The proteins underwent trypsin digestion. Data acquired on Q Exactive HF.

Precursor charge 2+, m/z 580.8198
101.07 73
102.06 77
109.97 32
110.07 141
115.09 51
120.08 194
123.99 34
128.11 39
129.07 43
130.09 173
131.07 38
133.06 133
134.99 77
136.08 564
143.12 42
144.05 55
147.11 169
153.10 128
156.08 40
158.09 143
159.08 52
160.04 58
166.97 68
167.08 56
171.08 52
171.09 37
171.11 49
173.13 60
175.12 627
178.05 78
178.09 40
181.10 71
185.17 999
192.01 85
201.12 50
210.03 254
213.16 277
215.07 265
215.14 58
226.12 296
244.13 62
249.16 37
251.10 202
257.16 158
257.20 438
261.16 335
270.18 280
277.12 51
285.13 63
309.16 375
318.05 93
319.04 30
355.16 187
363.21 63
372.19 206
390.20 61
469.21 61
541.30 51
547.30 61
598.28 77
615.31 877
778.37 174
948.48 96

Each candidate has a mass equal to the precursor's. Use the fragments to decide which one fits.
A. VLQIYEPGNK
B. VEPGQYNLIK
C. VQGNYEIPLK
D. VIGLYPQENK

Select D (VIGLYPQENK).

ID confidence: near certain
Ions assigned:
y1: 147.11
y2: 261.16
y3: 390.20
y5: 615.31
y6: 778.37
y8: 948.48
b2: 213.16
b3: 270.18
y1-NH3: 130.09
y2-NH3: 244.13
y3-H2O: 372.19
y5-NH3: 598.28
a2: 185.17
internal-IG-CO: 143.12
internal-IG: 171.11
internal-PQ: 226.12
internal-PQE: 355.16
internal-PQEN: 469.21
immonium Q: 101.07
immonium E: 102.06
immonium Y: 136.08